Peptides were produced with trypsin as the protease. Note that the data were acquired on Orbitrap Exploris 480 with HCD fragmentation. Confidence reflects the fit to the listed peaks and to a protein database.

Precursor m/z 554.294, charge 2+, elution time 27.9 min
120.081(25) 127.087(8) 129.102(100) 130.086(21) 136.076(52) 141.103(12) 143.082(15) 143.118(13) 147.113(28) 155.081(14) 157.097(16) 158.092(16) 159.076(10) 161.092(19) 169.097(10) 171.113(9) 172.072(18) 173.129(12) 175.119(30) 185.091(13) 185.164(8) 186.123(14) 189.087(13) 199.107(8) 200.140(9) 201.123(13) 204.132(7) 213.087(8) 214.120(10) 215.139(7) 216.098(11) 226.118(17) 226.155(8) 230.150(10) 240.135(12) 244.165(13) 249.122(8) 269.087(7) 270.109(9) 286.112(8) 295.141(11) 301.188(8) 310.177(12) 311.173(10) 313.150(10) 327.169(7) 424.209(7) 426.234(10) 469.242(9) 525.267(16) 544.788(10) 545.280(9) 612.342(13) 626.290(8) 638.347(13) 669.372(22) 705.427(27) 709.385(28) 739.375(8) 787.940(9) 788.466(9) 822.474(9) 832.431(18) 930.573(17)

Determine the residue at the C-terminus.
K, that is, lysine.

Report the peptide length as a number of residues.
Number of residues: 10.

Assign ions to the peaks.
y1 (147.113); y2 (310.177); y4 (525.267); y5 (638.347); y6 (709.385); y7 (822.474); b2 (172.072); b3 (286.112); y1-H2O (129.102); y1-NH3 (130.086); b3-NH3 (269.087); parent-H2O^2 (545.280); Imm-Y (136.076)

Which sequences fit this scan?
GNNLALSQYK
Probability correct: 99%
Also possible: none close

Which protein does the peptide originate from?
Probable glutathione peroxidase 8 (GPX8, Q8LBU2), residues 19 to 28.

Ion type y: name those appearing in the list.
y1, y2, y4, y5, y6 and y7.

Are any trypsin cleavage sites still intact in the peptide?
There are none.